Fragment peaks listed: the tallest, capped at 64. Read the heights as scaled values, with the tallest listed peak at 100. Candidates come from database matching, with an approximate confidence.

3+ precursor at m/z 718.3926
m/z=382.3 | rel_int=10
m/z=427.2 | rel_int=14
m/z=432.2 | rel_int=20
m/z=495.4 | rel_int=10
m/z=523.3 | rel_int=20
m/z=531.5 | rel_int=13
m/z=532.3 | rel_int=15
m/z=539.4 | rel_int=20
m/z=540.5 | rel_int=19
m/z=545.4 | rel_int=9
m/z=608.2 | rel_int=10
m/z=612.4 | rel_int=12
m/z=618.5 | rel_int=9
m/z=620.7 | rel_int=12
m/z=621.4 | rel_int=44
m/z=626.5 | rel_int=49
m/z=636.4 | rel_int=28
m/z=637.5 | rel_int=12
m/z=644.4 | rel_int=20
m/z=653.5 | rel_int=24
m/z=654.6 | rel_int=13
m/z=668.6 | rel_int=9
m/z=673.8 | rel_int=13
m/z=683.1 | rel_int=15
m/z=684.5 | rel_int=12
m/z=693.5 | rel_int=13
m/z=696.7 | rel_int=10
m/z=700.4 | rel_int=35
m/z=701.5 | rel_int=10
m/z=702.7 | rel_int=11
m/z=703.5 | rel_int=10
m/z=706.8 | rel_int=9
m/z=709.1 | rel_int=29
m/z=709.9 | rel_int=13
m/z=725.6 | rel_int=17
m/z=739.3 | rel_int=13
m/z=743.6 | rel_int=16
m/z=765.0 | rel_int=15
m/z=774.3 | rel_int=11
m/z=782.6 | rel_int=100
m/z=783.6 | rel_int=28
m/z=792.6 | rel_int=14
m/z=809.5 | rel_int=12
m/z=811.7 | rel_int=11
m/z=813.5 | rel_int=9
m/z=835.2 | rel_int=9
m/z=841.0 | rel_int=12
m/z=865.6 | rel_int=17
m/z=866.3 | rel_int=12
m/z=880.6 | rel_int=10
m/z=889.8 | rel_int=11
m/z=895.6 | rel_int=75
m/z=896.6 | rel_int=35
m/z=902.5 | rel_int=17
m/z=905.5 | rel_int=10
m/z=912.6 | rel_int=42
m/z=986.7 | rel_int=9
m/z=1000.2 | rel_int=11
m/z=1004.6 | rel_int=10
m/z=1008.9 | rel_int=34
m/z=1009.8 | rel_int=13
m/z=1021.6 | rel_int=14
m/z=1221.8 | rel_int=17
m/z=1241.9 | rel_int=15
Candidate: R[Label:13C(6)15N(4)]LFEQEVPEIYDGTVIVK[Label:13C(6)15N(2)]
How sure: secure
Lower-ranked matches: n/a
Chemical formula: C86[13C]12H155N17[15N]6O30 | Calculated mass: 2152.1535 Da | Explained intensity: 29% | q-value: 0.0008 | Protein: Transcription termination/antitermination protein NusA (nusA, A0A0H3K8E2) | Residues whose order the peaks leave open: R1-F3, E4-Q5, P8-I10, Y11-V17
Matched peaks:
895.6,b7-NH3
626.5,b10++
621.4,y11++
912.6,b7
896.6,b7-NH3 13C
539.4,b4-NH3
902.5,y8
1241.9,y11
427.2,b3
684.5,b5
1000.2,b17++
813.5,b6

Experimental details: The specimen is from Staphylococcus aureus subsp. aureus str. Newman. Proteins were digested with trypsin. Dissociation method: CID. Fragment m/z values are accurate only to about 0.5.